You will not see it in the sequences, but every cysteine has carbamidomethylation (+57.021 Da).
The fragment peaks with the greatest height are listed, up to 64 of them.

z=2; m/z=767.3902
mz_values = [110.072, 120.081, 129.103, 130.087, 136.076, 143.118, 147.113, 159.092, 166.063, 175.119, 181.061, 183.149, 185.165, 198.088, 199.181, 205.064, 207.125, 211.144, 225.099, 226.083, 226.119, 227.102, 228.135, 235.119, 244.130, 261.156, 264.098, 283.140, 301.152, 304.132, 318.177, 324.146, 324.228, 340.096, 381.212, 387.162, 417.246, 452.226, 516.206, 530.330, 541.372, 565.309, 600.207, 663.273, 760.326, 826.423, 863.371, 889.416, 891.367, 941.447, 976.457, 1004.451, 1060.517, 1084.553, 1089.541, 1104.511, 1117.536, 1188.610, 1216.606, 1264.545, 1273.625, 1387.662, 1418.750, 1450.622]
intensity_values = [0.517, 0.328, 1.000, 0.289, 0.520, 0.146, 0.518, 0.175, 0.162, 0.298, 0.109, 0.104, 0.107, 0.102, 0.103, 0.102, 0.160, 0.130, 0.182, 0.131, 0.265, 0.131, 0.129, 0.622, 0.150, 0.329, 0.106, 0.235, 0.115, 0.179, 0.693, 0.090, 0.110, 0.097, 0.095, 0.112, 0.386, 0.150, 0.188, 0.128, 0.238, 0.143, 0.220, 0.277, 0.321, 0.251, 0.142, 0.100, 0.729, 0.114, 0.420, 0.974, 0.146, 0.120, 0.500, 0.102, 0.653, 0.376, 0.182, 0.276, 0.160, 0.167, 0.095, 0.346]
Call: DRDEFPMLLVGNK
Estimated confidence: 0.99
Competing matches: none found
Mods: none; Formula: C67H108N18O21S; Calculated mass: 1532.7657 Da; Backbone bonds with an ion: 11 of 12; Residues whose order the peaks leave open: R2-D3
Peak labels:
120.081  immonium F
129.103  y(1)-18
130.087  y(1)-17
147.113  y(1)
244.130  y(2)-17
261.156  y(2)
301.152  y(3)-17
318.177  y(3)
387.162  b(3)
417.246  y(4)
516.206  b(4)
530.330  y(5)
565.309  y(10)-18^2
663.273  b(5)
760.326  b(6)
863.371  a(7)
891.367  b(7)
976.457  a(8)
1004.451  b(8)
1089.541  a(9)
1117.536  b(9)
1188.610  a(10)
1216.606  b(10)
1273.625  b(11)
1387.662  b(12)
1418.750  y(12)

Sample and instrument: The study covers Spodoptera frugiperda and Trichoplusia ni. Recorded for this sample: strain: Sf21; material: cells; extract: tryptic peptides, high pH reversed-phase prefractionated; method: MaxQuant Andromeda peak list, HCD FTMS. The protein sample was treated with trypsin for digestion. Multiply charged fragments may be listed at their singly charged m/z, since the data were charge-deconvoluted.